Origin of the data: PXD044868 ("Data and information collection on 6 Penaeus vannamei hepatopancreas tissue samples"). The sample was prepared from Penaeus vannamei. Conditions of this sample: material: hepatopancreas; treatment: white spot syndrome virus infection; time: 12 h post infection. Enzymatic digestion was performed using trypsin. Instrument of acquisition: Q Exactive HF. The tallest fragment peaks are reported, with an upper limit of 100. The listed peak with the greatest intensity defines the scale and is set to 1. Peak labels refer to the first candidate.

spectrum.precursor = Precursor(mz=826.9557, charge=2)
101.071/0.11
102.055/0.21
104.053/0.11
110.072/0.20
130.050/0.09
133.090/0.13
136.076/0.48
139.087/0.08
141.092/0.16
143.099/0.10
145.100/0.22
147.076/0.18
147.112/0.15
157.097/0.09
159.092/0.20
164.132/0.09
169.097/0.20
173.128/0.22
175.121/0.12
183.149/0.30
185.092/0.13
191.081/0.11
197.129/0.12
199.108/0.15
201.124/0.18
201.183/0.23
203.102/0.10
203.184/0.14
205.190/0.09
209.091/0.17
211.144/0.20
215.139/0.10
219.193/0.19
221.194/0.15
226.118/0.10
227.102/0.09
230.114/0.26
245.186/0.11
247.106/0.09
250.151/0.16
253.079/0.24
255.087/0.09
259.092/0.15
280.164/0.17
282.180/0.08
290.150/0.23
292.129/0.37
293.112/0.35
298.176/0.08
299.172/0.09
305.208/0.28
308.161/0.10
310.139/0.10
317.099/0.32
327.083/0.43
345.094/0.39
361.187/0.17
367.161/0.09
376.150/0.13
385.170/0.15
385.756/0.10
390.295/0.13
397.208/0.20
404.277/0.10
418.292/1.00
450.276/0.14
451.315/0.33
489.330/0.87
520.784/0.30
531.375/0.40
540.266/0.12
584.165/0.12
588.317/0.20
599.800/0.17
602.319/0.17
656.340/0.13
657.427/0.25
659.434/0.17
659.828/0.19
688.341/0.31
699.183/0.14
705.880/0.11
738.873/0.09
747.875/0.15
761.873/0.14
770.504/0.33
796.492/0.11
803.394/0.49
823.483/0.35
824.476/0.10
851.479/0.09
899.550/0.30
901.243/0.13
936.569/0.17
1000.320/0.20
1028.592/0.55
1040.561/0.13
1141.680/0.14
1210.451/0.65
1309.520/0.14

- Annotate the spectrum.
  310.14 → y2 +QY
418.29 → b1 +[+304.2054]-L
489.33 → b2 +A
657.43 → b4 +PA
770.50 → b5 +L
899.55 → b6 +E
1028.59 → b7 +E
1141.68 → b8 +L
292.13 → y2-H2O
293.11 → y2-NH3
390.30 → a1
282.18 → int(PAL)
540.27 → int(PALEE)
101.07 → imm(Q)
102.06 → imm(E)
136.08 → imm(Y)

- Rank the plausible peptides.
  - [+304.2054]-LAPALEELTTQY, very strong

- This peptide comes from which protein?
  DUF885 domain-containing protein (C7M84_006195, A0A423TFI1), residues 23 to 34.

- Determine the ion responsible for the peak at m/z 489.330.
  m/z 489.330 is assigned as b2, that is, the first 2 residues (LA), charge 1+.